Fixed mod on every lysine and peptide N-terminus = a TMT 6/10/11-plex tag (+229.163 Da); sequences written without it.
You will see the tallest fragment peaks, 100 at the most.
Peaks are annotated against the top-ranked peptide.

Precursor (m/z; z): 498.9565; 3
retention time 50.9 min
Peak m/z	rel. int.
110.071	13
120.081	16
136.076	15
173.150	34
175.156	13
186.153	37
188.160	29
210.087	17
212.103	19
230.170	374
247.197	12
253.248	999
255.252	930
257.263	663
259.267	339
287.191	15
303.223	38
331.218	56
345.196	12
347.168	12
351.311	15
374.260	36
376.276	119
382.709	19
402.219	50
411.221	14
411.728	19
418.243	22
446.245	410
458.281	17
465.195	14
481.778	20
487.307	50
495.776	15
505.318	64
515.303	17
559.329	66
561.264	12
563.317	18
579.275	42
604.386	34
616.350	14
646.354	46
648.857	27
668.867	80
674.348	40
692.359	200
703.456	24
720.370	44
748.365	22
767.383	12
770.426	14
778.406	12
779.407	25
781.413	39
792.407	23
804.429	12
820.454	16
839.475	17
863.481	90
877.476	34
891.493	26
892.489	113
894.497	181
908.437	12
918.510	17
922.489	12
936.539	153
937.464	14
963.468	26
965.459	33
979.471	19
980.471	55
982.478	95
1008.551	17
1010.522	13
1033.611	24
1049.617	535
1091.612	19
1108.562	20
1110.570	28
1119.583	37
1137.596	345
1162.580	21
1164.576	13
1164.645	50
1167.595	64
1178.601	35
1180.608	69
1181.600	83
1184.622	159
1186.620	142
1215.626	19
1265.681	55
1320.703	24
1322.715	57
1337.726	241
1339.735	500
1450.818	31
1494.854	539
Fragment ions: -
Best hit: no reliable match

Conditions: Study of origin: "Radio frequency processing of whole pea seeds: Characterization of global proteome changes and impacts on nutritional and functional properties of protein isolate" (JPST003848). The material is from Lathyrus oleraceus subsp. oleraceus. Recorded for this sample: material: seed protein isolate. Digestion: trypsin. The peptides were measured on Q Exactive.